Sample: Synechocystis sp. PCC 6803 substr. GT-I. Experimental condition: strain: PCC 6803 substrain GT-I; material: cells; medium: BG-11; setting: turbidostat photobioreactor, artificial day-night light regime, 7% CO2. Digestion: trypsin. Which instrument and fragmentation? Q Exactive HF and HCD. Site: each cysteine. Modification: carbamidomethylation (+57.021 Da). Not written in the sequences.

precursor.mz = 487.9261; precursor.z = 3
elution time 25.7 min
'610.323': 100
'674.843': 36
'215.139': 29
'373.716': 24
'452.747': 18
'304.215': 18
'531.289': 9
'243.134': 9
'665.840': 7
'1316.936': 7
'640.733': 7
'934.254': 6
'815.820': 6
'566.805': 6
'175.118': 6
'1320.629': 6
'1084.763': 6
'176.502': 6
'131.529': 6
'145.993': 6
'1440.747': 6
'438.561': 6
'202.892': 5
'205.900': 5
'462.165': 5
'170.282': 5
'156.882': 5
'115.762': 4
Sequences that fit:
1) LESATVDSLGSARR, probability 90%
PTMs: none | Elemental formula: C59H104N20O23 | Theoretical neutral mass: 1460.7583 Da | Precursor mass error: -1.3 ppm | Backbone bonds with an ion: 6 of 13 | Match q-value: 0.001 | Source protein: Chaperonin GroEL 1 (groEL1, Q05972) | Position in protein: 308-321
Fragment ions: 175.12: y1, 215.14: a2, 243.13: b2, 373.72: y7^2, 531.29: y10^2, 566.81: y11^2, 610.32: y12^2, 665.84: y13-H2O^2, 674.84: y13^2